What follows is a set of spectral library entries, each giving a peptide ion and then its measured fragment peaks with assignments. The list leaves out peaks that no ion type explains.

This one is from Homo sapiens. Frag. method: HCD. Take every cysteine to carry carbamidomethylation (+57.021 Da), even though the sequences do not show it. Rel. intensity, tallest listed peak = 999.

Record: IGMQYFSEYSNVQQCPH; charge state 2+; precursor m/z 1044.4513
'253.129' '999' "y(2)"
'1348.559' '805' "y(11)"
'1495.598' '647' "y(12)"
'156.077' '629' "y(1)"
'1132.473' '606' "y(9)"
'969.414' '591' "y(8)"
'413.160' '548' "y(3)"
'260.106' '514' "int MQ"
'317.128' '470' "int GMQ"
'669.274' '442' "y(5)"
'652.251' '416' "y(5)-NH3"
'430.212' '375' "b(4)"
'104.053' '251' "imm M"
'1658.661' '222' "y(13)"
'235.120' '221' "y(2)-H2O"
'882.383' '196' "y(7)"
'292.129' '195' "int QY"
'541.218' '180' "y(4)"
'120.081' '179' "imm F"
'101.072' '176' "imm Q"
'593.273' '163' "b(5)"
'264.135' '151' "int QY-CO"
'768.343' '151' "y(6)"
'1261.513' '146' "y(10)"
'110.072' '125' "imm H"
'189.069' '113' "int GM"
'136.076' '107' "imm Y"
'171.113' '103' "b(2)"
Confidence: high

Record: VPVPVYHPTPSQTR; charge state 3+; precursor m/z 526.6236
'641.836' '999' "y(11)^2"
'786.416' '663' "y(7)"
'169.135' '544' "a(2)"
'197.130' '455' "b(2)"
'588.315' '275' "y(5)"
'462.244' '200' "y(8)^2"
'497.253' '152' "int PVYH"
'691.875' '133' "y(12)^2 iso1"
'691.367' '125' "y(12)^2"
'923.480' '109' "y(8)"
'175.120' '107' "y(1)"
'110.072' '104' "imm H"
'301.131' '97' "int YH"
'360.193' '89' "int PVY"
'739.901' '57' "y(13)^2"
'689.359' '54' "y(6)"
'1086.543' '51' "y(9)"
'136.077' '49' "imm Y"
'543.770' '46' "y(9)^2"
'296.199' '35' "b(3)"
'273.138' '33' "int YH-CO"
'171.114' '30' "int PT-CO"
'199.110' '27' "int PT"
'230.116' '21' "int QT"
Confidence: high

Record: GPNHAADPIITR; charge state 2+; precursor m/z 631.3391
'599.391' '999' "y(5)"
'856.493' '154' "y(8)"
'785.457' '145' "y(7)"
'663.284' '115' "b(7)"
'477.224' '93' "b(5)"
'497.282' '72' "y(9)^2"
'378.191' '68' "a(4)"
'110.072' '66' "imm H"
'993.549' '59' "y(9)"
'175.120' '54' "y(1)"
'209.105' '53' "int HA"
'406.186' '48' "b(4)"
'582.366' '44' "y(5)-NH3"
'714.421' '41' "y(6)"
'395.168' '39' "int HAAD"
'460.197' '38' "b(5)-NH3"
'212.105' '37' "int PN"
'449.227' '32' "a(5)"
'211.146' '20' "int PI"
'127.087' '19' "a(2)"
'259.141' '19' "y(2)-NH3"
'276.168' '18' "y(2)"
'548.264' '14' "b(6)"
'1107.611' '14' "y(10)"
'183.151' '13' "int PI-CO"
'252.111' '12' "int NH"
'554.301' '12' "y(10)^2"
'181.110' '11' "int HA-CO"
Confidence: high